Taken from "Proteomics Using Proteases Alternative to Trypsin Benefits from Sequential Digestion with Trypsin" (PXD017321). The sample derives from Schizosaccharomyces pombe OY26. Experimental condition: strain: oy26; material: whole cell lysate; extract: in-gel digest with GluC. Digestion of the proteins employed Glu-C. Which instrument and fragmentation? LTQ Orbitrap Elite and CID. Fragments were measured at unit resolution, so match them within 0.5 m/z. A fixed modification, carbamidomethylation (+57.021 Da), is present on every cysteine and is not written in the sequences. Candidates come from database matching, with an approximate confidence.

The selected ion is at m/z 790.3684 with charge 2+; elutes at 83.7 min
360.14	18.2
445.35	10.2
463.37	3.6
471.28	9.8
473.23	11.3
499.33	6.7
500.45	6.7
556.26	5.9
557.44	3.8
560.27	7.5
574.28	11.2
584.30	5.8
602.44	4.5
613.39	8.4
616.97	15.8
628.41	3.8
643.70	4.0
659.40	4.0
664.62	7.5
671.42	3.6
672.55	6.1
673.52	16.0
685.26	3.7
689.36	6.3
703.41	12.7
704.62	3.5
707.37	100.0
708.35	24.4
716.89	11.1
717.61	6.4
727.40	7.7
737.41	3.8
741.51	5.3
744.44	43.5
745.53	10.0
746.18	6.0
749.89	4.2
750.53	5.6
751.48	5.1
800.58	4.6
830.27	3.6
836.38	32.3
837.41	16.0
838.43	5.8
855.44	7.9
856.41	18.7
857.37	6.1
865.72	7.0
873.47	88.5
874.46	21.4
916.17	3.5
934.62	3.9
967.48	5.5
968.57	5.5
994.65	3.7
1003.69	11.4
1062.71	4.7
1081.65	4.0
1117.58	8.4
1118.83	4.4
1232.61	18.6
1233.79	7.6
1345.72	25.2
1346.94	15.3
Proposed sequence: AVEKANMEPFDISE (99%)
Modifications: none | Share of listed intensity explained: 68% | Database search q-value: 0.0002 | Measured neutral mass: 1578.722 Da
Peak assignments:
463.37	y4
471.28	a5
499.33	b5
613.39	b6
616.97	b11²⁺
673.52	b12²⁺
689.36	y6-H2O
707.37	y6
708.35	y6 iso1
716.89	b13²⁺
727.40	b7-NH3
744.44	b7
745.53	b7 iso1
836.38	y7
837.41	y7 iso1
855.44	b8-H2O
856.41	b8-NH3
857.37	b8-NH3 iso1
873.47	b8
874.46	b8 iso1
967.48	y8
1117.58	b10
1232.61	b11
1233.79	b11 iso1
1345.72	b12